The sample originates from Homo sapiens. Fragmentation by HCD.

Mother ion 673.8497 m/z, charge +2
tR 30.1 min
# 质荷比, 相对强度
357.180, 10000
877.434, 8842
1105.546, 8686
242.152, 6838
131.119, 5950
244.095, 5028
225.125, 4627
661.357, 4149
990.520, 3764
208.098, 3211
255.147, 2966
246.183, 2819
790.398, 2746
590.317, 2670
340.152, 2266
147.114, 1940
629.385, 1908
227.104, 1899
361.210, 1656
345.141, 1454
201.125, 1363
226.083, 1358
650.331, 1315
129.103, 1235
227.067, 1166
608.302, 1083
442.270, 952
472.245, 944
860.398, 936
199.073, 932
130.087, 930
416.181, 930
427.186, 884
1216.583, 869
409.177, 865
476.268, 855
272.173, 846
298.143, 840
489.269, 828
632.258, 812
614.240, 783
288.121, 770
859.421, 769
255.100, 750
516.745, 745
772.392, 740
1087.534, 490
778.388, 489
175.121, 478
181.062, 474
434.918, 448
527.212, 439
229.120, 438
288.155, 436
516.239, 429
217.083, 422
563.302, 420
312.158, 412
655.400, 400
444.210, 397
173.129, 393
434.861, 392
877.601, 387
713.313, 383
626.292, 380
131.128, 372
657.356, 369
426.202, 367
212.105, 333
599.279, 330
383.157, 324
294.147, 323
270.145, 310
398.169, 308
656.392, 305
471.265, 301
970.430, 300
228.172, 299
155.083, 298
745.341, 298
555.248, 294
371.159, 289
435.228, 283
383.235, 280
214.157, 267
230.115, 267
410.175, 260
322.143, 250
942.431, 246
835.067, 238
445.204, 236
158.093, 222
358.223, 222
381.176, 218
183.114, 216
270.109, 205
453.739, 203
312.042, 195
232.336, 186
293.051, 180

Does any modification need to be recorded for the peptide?
No, nothing to report.

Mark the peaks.
mz,ion
147.114,y1 +K
246.183,y2 +V
361.210,y3 +D
489.269,y4 +Q
590.317,y5 +T
661.357,y6 +A
790.398,y7 +E
877.434,y8 +S
990.520,y9 +L
1105.546,y10 +D
242.152,b2 +LQ
357.180,b3 +D
129.103,y1-18
130.087,y1-17
228.172,y2-18
471.265,y4-18
472.245,y4-17
772.392,y7-18
859.421,y8-18
1087.534,y10-18
1216.583,y11-17
608.302,y11-18^2
225.125,b2-17
340.152,b3-17
214.157,a2
173.129,int. LS-28
183.114,int. LS-18
199.073,int. SE-18
201.125,int. LS
212.105,int. TQ-18
217.083,int. SE
229.120,int. DL
230.115,int. TQ
244.095,int. QD
270.109,int. SEA-18
288.121,int. SEA
345.141,int. TQD
416.181,int. ATQD
444.210,int. QDLS

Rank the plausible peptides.
LQDLSEATQDVK
Confidence in the match: confident

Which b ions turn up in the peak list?
b2 and b3.

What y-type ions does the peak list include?
y1, y2, y3, y4, y5, y6, y7, y8, y9 and y10.

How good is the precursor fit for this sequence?
We calculate m/z 673.8435, so the error is +9.1 ppm.

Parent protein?
Pleckstrin homology domain-containing family S member 1 (PLEKHS1, Q5SXH7), residues 193 to 204.